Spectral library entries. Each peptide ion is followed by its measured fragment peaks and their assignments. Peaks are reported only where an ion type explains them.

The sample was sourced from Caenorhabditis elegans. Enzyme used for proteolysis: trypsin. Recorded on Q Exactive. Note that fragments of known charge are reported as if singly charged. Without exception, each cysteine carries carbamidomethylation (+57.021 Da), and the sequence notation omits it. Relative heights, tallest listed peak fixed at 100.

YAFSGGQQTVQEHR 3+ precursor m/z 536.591
175.119, 22 y1
186.088, 5 internal-GQ
207.113, 100 a2
235.108, 49 b2
312.178, 22 y2
330.141, 8 internal-SGGQ
440.720, 9 y7-NH3 2+
441.220, 13 y3
504.755, 5 y8-NH3 2+
541.774, 4 y9 2+
561.771, 3 y10-NH3 2+
569.275, 44 y4
604.794, 3 y11-H2O 2+
605.287, 4 y11-NH3 2+
668.345, 28 y5
769.393, 41 y6
897.457, 26 y7
1139.551, 40 y10
1226.587, 47 y11
1373.659, 28 y12
Assignment confidence: 0.99

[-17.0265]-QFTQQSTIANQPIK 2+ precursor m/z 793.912
147.112, 51 y1
212.103, 27 internal-TQ-H2O
230.113, 93 internal-TQ
257.124, 13 internal-QQ
342.148, 28 b3-H2O
357.249, 97 y3
360.154, 15 b3
470.200, 16 b4-H2O
488.214, 15 b4
616.271, 46 b5
670.388, 100 y6
783.470, 18 y7
884.518, 20 y8
971.550, 76 y9
Assignment confidence: 0.99

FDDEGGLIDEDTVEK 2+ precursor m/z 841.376
147.112, 30 y1
235.107, 30 a2
258.145, 5 y2-H2O
263.101, 33 b2
276.155, 14 y2
302.097, 9 internal-DEG
359.119, 6 internal-DEGG
375.227, 6 y3
378.128, 48 b3
476.270, 25 y4
591.299, 9 y5
720.337, 17 y6
835.367, 61 y7
948.454, 82 y8
1061.537, 14 y9
1118.552, 27 y10
1175.580, 100 y11
1419.656, 6 y13
Assignment confidence: 0.99

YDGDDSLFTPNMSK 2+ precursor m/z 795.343
147.112, 8 y1
199.107, 5 internal-TP
212.103, 7 internal-PN
234.144, 8 y2
251.101, 9 a2
279.097, 21 b2
288.083, 7 internal-DGD
365.184, 11 y3
451.149, 5 b4
559.252, 4 y5-NH3
576.282, 100 y5
677.327, 6 y6
824.400, 70 y7
Assignment confidence: 0.99